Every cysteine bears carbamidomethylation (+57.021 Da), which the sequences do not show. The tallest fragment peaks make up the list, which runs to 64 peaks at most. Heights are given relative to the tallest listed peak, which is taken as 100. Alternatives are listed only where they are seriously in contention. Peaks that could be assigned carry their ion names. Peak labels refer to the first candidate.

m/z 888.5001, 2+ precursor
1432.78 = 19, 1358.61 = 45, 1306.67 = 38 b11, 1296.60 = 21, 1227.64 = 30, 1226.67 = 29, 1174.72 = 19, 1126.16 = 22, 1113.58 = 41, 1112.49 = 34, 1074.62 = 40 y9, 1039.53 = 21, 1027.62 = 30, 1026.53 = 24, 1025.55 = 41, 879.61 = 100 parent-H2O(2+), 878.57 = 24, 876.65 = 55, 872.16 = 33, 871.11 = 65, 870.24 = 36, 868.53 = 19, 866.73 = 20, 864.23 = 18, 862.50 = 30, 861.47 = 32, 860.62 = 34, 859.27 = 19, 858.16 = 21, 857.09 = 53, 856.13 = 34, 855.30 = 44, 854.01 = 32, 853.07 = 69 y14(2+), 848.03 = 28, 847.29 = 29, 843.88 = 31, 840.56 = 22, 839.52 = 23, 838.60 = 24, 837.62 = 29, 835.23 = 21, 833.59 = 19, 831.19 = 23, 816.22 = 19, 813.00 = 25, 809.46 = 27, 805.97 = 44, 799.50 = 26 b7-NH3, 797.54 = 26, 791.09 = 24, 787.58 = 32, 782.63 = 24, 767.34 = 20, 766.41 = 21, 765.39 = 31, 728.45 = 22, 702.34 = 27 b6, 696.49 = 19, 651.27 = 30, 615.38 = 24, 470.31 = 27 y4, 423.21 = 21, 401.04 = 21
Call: AFLQEINTFELPLLK
How sure: 60%
Could also be: something else (40%)
Measured neutral mass: 1774.986 Da

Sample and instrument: Digest: trypsin. Fragmented by CID. Expect fragment mass errors of up to 0.5 m/z.